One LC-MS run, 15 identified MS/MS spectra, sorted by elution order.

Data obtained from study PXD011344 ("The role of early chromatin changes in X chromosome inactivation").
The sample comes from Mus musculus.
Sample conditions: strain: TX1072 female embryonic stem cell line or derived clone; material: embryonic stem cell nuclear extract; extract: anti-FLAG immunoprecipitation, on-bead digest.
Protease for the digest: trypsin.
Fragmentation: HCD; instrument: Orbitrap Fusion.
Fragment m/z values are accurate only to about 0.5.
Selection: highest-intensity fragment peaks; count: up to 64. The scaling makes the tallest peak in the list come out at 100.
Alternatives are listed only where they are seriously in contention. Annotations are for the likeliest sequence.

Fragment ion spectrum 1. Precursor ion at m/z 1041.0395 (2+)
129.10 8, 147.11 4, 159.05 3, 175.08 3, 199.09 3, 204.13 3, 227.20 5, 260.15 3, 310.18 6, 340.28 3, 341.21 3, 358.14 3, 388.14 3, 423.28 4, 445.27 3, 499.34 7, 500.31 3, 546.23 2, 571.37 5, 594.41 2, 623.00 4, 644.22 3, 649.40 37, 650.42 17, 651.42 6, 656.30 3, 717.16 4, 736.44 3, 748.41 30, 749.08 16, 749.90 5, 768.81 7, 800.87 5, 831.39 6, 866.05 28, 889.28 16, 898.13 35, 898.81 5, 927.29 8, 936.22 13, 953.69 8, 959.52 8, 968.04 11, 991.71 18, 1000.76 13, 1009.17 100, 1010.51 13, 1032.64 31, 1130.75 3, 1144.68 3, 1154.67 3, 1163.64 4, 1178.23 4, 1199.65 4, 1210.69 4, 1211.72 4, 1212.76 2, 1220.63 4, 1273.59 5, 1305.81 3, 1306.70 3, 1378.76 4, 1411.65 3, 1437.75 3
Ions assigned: [(147.11, "y1"), (260.15, "y2"), (388.14, "y3"), (445.27, "y4"), (546.23, "y5"), (831.39, "y7"), (1210.69, "y10"), (1437.75, "y12"), (898.13, "y15²⁺"), (159.05, "b2"), (644.22, "b6"), (968.04, "b17²⁺"), (129.10, "y1-H2O"), (1305.81, "y11-H2O"), (889.28, "y15-H2O²⁺"), (1378.76, "a12"), (1211.72, "y10+i")]
Interpretation: TGQPM(ox)INLYTDRETGKLK - 99%

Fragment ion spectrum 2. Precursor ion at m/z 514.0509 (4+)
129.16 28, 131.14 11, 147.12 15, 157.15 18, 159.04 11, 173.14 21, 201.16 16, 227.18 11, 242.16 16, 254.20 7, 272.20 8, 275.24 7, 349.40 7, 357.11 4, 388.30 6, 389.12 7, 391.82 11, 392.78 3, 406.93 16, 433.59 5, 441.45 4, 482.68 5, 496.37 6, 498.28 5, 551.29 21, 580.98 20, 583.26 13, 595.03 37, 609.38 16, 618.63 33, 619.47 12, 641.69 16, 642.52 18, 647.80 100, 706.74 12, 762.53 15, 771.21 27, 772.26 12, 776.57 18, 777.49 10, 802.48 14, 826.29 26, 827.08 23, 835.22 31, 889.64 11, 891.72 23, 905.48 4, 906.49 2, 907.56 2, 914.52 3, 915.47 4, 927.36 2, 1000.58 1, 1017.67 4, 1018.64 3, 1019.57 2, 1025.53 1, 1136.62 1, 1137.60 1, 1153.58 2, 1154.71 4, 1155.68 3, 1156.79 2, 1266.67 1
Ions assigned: [(147.12, "y1"), (275.24, "y2"), (388.30, "y3"), (776.57, "y6"), (889.64, "y7"), (1017.67, "y8"), (1154.71, "y9"), (706.74, "y11²⁺"), (771.21, "y12²⁺"), (835.22, "y13²⁺"), (891.72, "y14²⁺"), (595.03, "y14³⁺"), (618.63, "y15³⁺"), (647.80, "y16³⁺"), (201.16, "b2"), (272.20, "b3"), (583.26, "b10²⁺"), (129.16, "y1-H2O"), (498.28, "y4-H2O"), (254.20, "b3-H2O"), (496.37, "b5-NH3"), (441.45, "b8-H2O²⁺"), (173.14, "a2"), (777.49, "y6+i"), (1155.68, "y9+i")]
Interpretation: LSALQEEKHQLFLQLKK - 99%

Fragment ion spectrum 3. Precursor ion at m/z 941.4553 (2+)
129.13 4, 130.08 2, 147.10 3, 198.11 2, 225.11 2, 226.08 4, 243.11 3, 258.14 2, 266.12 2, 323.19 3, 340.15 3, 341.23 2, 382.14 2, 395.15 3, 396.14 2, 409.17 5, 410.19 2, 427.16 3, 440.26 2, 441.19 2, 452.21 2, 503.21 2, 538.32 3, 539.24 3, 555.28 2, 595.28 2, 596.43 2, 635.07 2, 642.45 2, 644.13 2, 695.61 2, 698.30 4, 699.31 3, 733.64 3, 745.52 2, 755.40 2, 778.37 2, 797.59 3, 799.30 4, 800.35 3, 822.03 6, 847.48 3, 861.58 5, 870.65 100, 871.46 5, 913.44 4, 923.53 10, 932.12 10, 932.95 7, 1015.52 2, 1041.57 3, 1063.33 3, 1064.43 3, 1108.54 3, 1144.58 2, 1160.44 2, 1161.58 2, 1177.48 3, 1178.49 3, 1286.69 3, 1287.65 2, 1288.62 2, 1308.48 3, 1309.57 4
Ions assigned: [(147.10, "y1"), (503.21, "y4"), (1041.57, "y9"), (1288.62, "y12"), (822.03, "y15²⁺"), (870.65, "y16²⁺"), (129.13, "y1-H2O"), (932.12, "prec-H2O²⁺")]
Interpretation: AAPPQESGCPAQLEEQVK - 90%

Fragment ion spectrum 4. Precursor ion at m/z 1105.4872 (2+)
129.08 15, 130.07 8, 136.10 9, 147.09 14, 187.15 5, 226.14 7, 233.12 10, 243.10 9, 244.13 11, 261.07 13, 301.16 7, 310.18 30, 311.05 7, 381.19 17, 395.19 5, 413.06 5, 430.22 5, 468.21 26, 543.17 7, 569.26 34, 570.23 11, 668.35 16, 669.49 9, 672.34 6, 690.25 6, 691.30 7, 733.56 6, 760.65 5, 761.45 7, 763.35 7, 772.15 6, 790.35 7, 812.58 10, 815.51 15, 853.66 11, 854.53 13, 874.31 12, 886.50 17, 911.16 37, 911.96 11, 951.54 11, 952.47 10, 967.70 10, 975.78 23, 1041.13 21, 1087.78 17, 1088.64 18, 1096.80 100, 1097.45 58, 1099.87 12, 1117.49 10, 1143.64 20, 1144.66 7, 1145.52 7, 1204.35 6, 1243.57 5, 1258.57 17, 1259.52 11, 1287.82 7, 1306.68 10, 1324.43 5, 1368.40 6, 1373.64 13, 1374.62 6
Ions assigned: [(147.09, "y1"), (310.18, "y2"), (381.19, "y3"), (468.21, "y4"), (569.26, "y5"), (668.35, "y6"), (815.51, "y7"), (886.50, "y8"), (1143.64, "y10"), (1258.57, "y11"), (1373.64, "y12"), (911.16, "y16²⁺"), (1041.13, "y18²⁺"), (261.07, "b2"), (690.25, "b6"), (1324.43, "b11"), (129.08, "y1-H2O"), (243.10, "b2-H2O"), (543.17, "b5-H2O"), (672.34, "b6-H2O"), (233.12, "a2"), (1096.80, "prec-H2O²⁺"), (1097.45, "prec-NH3²⁺"), (136.10, "imm(Y)"), (570.23, "y5+i"), (669.49, "y6+i"), (1144.66, "y10+i"), (1259.52, "y11+i"), (1374.62, "y12+i")]
Interpretation: EMENGEFDDKEAFVTSAYK - 99%

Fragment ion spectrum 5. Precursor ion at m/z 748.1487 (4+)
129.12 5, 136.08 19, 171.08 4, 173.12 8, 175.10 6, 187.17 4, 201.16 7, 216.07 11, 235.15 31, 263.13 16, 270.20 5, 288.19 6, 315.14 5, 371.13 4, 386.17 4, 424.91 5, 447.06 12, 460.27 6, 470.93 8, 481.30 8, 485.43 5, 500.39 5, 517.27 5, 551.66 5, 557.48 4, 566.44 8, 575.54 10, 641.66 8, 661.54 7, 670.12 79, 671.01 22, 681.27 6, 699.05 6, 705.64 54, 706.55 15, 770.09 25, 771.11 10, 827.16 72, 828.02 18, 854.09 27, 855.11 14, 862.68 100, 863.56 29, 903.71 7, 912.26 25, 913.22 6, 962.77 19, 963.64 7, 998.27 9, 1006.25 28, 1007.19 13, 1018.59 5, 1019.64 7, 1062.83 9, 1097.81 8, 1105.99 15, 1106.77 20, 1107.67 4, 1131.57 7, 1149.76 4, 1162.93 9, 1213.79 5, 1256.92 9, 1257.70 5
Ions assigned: [(175.10, "y1"), (670.12, "y12²⁺"), (705.64, "y13²⁺"), (770.09, "y14²⁺"), (827.16, "y15²⁺"), (862.68, "y16²⁺"), (575.54, "y16³⁺"), (912.26, "y17²⁺"), (962.77, "y18²⁺"), (1006.25, "y19²⁺"), (1062.83, "y20²⁺"), (1105.99, "y21²⁺"), (1162.93, "y22²⁺"), (263.13, "b2"), (235.15, "a2"), (1256.92, "y24²⁺ or b24-H2O²⁺"), (136.08, "imm(Y)")]
Interpretation: VYSQSTLSLSTVANEAPNNLGVKRPTSR - 99%

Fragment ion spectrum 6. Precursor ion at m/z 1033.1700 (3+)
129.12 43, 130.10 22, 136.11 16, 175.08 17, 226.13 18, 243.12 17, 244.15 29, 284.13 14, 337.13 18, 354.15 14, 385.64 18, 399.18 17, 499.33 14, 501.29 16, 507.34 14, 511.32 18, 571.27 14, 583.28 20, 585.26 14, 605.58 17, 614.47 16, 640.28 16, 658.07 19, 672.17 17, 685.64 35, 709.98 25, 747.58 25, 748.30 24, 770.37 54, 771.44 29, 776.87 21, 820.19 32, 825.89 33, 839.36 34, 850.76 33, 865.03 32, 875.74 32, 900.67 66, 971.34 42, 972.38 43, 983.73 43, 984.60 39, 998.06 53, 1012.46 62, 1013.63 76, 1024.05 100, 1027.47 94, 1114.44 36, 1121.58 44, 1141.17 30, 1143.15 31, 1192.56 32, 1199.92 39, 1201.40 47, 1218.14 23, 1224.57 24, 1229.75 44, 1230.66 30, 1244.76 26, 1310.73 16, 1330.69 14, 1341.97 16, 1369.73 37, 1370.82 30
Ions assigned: [(175.08, "y1"), (337.13, "y7²⁺"), (770.37, "y8"), (385.64, "y8²⁺"), (972.38, "y10"), (1114.44, "y12"), (1201.40, "y13"), (1369.73, "y15"), (825.89, "y18²⁺"), (875.74, "y19²⁺"), (1229.75, "y26²⁺"), (820.19, "y26³⁺"), (839.36, "y27³⁺"), (900.67, "y29³⁺"), (399.18, "b4"), (583.28, "b6"), (640.28, "b7"), (865.03, "b18²⁺"), (776.87, "b25³⁺"), (511.32, "y5-H2O"), (685.64, "b22³⁺ or y15²⁺"), (771.44, "y8+i"), (1370.82, "y15+i")]
Interpretation: (pyro)-QVMGPSGPGFHGNVVSGHPASAATTPGSPSLGR - 90%

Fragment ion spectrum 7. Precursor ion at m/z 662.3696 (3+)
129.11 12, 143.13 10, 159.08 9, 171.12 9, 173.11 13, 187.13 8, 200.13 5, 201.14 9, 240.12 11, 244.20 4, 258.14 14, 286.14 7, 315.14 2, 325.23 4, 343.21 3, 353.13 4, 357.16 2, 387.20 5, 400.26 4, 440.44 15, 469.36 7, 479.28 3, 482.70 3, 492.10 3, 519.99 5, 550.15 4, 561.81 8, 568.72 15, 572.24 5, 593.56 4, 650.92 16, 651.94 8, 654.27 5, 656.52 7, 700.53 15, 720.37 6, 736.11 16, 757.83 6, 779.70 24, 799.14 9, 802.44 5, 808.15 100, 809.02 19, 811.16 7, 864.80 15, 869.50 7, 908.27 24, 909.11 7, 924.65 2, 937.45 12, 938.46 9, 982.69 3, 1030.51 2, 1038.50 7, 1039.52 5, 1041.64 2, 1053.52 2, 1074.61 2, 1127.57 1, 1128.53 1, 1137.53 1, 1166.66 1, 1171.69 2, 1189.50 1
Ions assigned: [(650.92, "y12²⁺"), (700.53, "y13²⁺"), (736.11, "y14²⁺"), (779.70, "y15²⁺"), (808.15, "y16²⁺"), (864.80, "y17²⁺"), (908.27, "y18²⁺"), (171.12, "b2"), (258.14, "b3"), (240.12, "b3-H2O"), (353.13, "b4-H2O"), (143.13, "a2"), (656.52, "prec-H2O³⁺")]
Interpretation: GLSLGSAVNSPVLFSPAGRR - 90%

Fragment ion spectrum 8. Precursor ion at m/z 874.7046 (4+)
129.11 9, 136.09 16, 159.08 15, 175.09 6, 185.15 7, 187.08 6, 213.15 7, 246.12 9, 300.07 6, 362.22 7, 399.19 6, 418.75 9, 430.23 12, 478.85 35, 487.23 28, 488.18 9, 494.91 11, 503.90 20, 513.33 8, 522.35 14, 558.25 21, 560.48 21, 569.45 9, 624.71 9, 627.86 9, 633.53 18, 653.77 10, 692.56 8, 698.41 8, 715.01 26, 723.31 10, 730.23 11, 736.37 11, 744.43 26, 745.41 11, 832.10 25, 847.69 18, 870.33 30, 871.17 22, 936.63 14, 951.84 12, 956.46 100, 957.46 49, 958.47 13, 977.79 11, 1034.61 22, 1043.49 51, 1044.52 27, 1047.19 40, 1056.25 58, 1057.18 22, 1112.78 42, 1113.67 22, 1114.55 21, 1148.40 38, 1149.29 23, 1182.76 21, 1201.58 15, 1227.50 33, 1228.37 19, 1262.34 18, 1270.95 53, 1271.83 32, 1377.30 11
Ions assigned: [(175.09, "y1"), (430.23, "y4"), (487.23, "y5"), (558.25, "y6"), (744.43, "y7"), (956.46, "y9"), (478.85, "y9²⁺"), (1043.49, "y10"), (522.35, "y10²⁺"), (1114.55, "y11"), (1201.58, "y12"), (1034.61, "y21²⁺"), (723.31, "b7"), (362.22, "b7²⁺"), (418.75, "b8²⁺"), (569.45, "b11²⁺"), (633.53, "b12²⁺"), (715.01, "b13²⁺"), (1056.25, "b20²⁺"), (1112.78, "b21²⁺"), (1148.40, "b22²⁺"), (1227.50, "b24²⁺"), (1270.95, "b25²⁺"), (847.69, "b25³⁺"), (1047.19, "b20-H2O²⁺"), (1182.76, "b23-H2O²⁺"), (870.33, "prec-H2O⁴⁺"), (136.09, "imm(Y)"), (159.08, "imm(W)"), (488.18, "y5+i"), (745.41, "y7+i"), (957.46, "y9+i"), (1044.52, "y10+i")]
Interpretation: GRTPPTLLSTLQYPRPSSGTLASASPDWAGPGTR - 90%

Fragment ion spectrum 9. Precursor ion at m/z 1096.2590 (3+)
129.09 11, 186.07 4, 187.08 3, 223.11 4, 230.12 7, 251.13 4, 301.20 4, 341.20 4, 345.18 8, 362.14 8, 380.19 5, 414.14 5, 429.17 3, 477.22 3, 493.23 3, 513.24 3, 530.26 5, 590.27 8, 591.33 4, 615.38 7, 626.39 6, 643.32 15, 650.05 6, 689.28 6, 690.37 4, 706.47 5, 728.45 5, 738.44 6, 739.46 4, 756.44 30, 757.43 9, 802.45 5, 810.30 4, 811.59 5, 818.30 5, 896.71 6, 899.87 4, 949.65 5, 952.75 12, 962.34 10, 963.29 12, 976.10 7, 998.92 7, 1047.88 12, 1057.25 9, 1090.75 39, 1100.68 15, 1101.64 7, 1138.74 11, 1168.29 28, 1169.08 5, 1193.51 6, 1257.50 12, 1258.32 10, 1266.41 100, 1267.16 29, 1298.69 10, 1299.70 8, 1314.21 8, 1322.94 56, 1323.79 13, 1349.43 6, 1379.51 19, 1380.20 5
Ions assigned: [(362.14, "y3"), (477.22, "y4"), (590.27, "y5"), (689.28, "y6"), (802.45, "y7"), (963.29, "y18²⁺"), (1168.29, "y22²⁺"), (1266.41, "y24²⁺"), (1322.94, "y25²⁺"), (1379.51, "y26²⁺"), (230.12, "b2"), (530.26, "b5"), (643.32, "b6"), (756.44, "b7"), (1349.43, "b26²⁺"), (1047.88, "b30³⁺"), (129.09, "y1-H2O"), (513.24, "b5-NH3"), (626.39, "b6-NH3"), (738.44, "b7-H2O"), (728.45, "a7"), (757.43, "b7+i")]
Interpretation: TKDGQILPVPNVVVRDVACGANHTLVLDSQK - 90%

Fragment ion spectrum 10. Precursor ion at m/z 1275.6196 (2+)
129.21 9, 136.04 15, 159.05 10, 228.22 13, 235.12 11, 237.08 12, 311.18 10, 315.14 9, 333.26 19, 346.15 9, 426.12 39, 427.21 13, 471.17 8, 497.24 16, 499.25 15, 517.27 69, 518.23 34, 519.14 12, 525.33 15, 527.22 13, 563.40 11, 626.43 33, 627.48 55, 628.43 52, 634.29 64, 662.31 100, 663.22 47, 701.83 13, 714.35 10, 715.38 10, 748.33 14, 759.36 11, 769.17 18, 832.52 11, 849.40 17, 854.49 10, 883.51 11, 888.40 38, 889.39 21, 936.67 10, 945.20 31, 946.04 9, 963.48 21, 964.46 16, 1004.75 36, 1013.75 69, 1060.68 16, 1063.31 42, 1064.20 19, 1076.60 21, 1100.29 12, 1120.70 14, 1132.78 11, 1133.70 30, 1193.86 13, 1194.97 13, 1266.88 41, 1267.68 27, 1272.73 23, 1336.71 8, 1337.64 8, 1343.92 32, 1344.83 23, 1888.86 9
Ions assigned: [(333.26, "y2"), (517.27, "y4"), (748.33, "y7"), (849.40, "y8"), (963.48, "y9"), (1076.60, "y10"), (1336.71, "y12"), (1888.86, "y18"), (945.20, "y18²⁺"), (1013.75, "y19²⁺"), (1063.31, "y20²⁺"), (1120.70, "y21²⁺"), (311.18, "b2"), (426.12, "b3"), (525.33, "b4"), (662.31, "b5"), (759.36, "b6"), (888.40, "b7"), (129.21, "y1-H2O"), (315.14, "y2-H2O"), (499.25, "y4-H2O"), (1004.75, "y19-H2O²⁺"), (497.24, "a4"), (634.29, "a5"), (1266.88, "prec-H2O²⁺"), (159.05, "imm(W)"), (427.21, "b3+i"), (663.22, "b5+i"), (889.39, "b7+i"), (964.46, "y9+i"), (1337.64, "y12+i")]
Interpretation: YFDVHPEPAASLFLNTSGSPSWK - 99%

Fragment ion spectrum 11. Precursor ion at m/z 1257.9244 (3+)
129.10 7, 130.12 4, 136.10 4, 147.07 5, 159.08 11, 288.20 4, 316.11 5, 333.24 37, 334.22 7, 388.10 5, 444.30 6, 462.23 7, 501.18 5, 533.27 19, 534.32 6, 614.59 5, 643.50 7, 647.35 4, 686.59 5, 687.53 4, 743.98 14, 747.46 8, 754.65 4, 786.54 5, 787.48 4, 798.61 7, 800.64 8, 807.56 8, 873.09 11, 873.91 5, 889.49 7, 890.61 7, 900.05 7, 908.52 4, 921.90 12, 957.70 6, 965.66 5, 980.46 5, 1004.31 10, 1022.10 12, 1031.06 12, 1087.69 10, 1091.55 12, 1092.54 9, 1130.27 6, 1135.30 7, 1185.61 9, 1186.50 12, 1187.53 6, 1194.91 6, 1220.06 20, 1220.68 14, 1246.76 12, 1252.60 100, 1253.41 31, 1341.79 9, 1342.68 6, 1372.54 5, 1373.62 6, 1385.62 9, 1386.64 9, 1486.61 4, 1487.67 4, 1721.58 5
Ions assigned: [(147.07, "y1"), (333.24, "y2"), (462.23, "y3"), (533.27, "y4"), (747.46, "y6"), (889.49, "y8"), (1091.55, "y10"), (643.50, "y12²⁺"), (1372.54, "y13"), (1486.61, "y14"), (743.98, "y14²⁺"), (800.64, "y15²⁺"), (921.90, "y17²⁺"), (388.10, "b4"), (501.18, "b5"), (1185.61, "b11"), (1385.62, "b13"), (807.56, "b15²⁺"), (873.09, "b16²⁺"), (908.52, "b17²⁺"), (129.10, "y1-H2O"), (316.11, "y2-NH3"), (444.30, "y3-H2O"), (159.08, "imm(W)"), (534.32, "y4+i"), (1092.54, "y10+i"), (1386.64, "b13+i"), (1487.67, "y14+i")]
Interpretation: DTGNIGQERVDTVNNMADELINSGHSDAATIAEWK - 99%

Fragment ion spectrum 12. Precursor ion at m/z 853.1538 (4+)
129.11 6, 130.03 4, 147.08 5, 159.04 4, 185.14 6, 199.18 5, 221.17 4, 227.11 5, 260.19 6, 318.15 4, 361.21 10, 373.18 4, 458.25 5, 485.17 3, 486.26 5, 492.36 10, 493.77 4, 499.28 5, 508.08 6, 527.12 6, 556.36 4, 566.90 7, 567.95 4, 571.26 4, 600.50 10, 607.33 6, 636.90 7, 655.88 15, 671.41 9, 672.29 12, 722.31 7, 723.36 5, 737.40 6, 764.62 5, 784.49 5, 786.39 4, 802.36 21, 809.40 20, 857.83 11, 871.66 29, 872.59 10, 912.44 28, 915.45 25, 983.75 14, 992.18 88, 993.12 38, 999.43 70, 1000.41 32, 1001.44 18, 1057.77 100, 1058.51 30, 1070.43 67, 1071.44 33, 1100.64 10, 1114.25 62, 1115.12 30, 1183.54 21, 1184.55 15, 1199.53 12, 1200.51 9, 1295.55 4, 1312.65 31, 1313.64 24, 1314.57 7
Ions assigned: [(147.08, "y1"), (260.19, "y2"), (361.21, "y3"), (492.36, "y4"), (607.33, "y5"), (722.31, "y6"), (809.40, "y7"), (912.44, "y8"), (999.43, "y9"), (1070.43, "y10"), (1183.54, "y11"), (571.26, "b5"), (672.29, "b6"), (915.45, "b8"), (458.25, "b8²⁺"), (1199.53, "b11"), (600.50, "b11²⁺"), (871.66, "b15²⁺"), (992.18, "b18²⁺"), (1057.77, "b19²⁺"), (1114.25, "b20²⁺"), (129.11, "y1-H2O"), (1295.55, "b12-NH3"), (221.17, "a2"), (1312.65, "b12 or y24²⁺"), (159.04, "imm(W)"), (1000.41, "y9+i"), (1071.44, "y10+i"), (1184.55, "y11+i"), (1200.51, "b11+i")]
Interpretation: TFQGHTNEVNAIKWDPSGMLLASCSDDMTLK - 99%

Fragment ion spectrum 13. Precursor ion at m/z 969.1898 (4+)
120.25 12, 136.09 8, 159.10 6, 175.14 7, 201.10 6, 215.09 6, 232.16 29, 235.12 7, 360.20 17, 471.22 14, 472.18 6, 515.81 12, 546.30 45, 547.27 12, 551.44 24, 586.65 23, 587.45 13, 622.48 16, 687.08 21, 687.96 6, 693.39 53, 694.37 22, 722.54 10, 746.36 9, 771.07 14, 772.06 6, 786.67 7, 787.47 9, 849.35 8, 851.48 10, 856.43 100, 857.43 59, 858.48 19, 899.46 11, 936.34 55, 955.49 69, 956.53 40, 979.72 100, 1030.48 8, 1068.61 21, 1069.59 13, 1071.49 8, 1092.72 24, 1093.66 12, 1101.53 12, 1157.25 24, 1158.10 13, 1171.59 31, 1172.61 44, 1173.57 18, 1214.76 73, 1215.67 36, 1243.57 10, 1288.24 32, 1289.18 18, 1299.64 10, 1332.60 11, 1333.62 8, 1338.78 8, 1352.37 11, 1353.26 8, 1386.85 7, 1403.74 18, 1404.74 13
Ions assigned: [(175.14, "y1"), (232.16, "y2"), (360.20, "y3"), (546.30, "y4"), (693.39, "y5"), (856.43, "y6"), (955.49, "y7"), (1068.61, "y8"), (1171.59, "y9"), (1299.64, "y10"), (1030.48, "b10"), (515.81, "b10²⁺"), (1101.53, "b11"), (551.44, "b11²⁺"), (1243.57, "b13"), (622.48, "b13²⁺"), (687.08, "b14²⁺"), (722.54, "b15²⁺"), (851.48, "b17²⁺"), (979.72, "b19²⁺"), (1092.72, "b21²⁺"), (1157.25, "b22²⁺"), (1214.76, "b23²⁺"), (1288.24, "b24²⁺"), (1352.37, "b25²⁺"), (1403.74, "b26²⁺"), (936.34, "b26³⁺"), (215.09, "y2-NH3"), (586.65, "b12²⁺ or y9²⁺"), (1172.61, "b12 or y30³⁺"), (120.25, "imm(F)"), (136.09, "imm(Y)"), (547.27, "y4+i"), (694.37, "y5+i"), (857.43, "y6+i"), (956.53, "y7+i"), (1069.59, "y8+i")]
Interpretation: ASAEAREGEEAAAEAEEKQPEEDFQCIVYFWQGR - 99%

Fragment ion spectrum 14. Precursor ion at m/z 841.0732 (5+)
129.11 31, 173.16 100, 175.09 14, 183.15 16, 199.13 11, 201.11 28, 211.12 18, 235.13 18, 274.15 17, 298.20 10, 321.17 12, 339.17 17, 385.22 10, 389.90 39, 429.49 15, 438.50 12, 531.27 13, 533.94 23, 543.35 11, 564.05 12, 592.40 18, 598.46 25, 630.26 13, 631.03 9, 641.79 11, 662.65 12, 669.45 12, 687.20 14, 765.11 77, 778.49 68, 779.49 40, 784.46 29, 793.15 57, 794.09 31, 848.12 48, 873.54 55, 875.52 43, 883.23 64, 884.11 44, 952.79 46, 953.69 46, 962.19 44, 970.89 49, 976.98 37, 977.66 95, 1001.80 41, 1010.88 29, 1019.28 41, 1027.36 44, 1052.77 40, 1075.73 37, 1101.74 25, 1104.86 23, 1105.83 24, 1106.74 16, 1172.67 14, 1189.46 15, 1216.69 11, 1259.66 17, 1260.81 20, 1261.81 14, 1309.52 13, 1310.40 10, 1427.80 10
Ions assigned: [(175.09, "y1"), (778.49, "y6"), (389.90, "y6²⁺"), (1216.69, "y10"), (1427.80, "y12"), (970.89, "y17²⁺"), (1027.36, "y18²⁺"), (1260.81, "y23²⁺"), (1309.52, "y24²⁺"), (531.27, "b4"), (793.15, "b14²⁺"), (962.19, "b18²⁺"), (1101.74, "y9-H2O"), (873.54, "y7-H2O or y24³⁺"), (779.49, "y6+i")]
Interpretation: QRVFPMDAKPSLLTPPGSILISSPIKPNPLDLPQLQHR - 90%

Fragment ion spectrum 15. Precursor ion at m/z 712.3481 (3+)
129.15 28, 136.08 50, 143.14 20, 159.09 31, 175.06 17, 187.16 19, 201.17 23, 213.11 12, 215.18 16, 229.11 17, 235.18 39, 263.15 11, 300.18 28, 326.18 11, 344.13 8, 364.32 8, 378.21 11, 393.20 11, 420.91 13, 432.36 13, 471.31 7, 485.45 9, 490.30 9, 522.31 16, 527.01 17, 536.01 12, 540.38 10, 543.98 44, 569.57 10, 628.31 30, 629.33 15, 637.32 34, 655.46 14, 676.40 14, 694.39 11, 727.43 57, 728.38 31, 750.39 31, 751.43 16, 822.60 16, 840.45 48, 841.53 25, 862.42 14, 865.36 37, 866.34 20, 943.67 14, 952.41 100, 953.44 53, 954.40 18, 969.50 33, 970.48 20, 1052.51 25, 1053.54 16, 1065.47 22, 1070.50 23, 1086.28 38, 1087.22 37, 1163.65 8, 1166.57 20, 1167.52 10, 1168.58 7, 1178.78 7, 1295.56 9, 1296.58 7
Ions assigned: [(175.06, "y1"), (393.20, "y3"), (522.31, "y4"), (637.32, "y5"), (750.39, "y6"), (865.36, "y7"), (952.41, "y8"), (1065.47, "y9"), (1166.57, "y10"), (1295.56, "y11"), (143.14, "b3²⁺"), (628.31, "b6"), (727.43, "b7"), (364.32, "b7²⁺"), (840.45, "b8"), (420.91, "b8²⁺"), (969.50, "b9"), (485.45, "b9²⁺"), (1070.50, "b10"), (536.01, "b10²⁺"), (1052.51, "b10-H2O"), (527.01, "b10-H2O²⁺"), (629.33, "b6+i"), (728.38, "b7+i"), (751.43, "y6+i"), (841.53, "b8+i"), (866.34, "y7+i"), (953.44, "y8+i"), (970.48, "b9+i"), (1053.54, "b10-H2O+i"), (1167.52, "y10+i"), (1296.58, "y11+i")]
Interpretation: GRAVEDVLETLSDIDEMSR - 99%